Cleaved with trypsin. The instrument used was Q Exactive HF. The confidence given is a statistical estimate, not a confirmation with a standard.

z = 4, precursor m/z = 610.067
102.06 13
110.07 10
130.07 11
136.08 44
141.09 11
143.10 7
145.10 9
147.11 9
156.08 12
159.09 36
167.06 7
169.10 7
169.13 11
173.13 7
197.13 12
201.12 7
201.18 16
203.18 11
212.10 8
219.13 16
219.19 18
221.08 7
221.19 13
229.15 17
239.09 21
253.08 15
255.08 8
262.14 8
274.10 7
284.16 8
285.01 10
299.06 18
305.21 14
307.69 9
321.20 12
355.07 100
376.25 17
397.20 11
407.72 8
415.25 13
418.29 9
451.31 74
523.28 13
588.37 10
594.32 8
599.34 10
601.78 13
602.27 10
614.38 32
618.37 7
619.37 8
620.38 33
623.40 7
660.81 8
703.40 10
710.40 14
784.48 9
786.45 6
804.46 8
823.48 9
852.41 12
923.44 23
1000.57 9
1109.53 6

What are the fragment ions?
451.31 (y_1 +K(+304.21)); 614.38 (y_2 +Y); 307.69 (y_2++); 784.48 (y_4 +GL); 1000.57 (y_6 +SE); 376.25 (b_1 +(+304.21)-A); 523.28 (b_2 +M(+15.99)); 594.32 (b_3 +A); 852.41 (b_5 +EE); 923.44 (b_6 +A); 1109.53 (b_7 +W); 274.10 (int. SEG); 102.06 (immonium E); 136.08 (immonium Y); 159.09 (immonium W)

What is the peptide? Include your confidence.
(+304.21)-AM(+15.99)AEEAWQTVSEGLYK(+304.21) (99%)

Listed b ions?
b1, b2, b3, b5, b6 and b7.

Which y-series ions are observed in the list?
y1, y2, y4 and y6.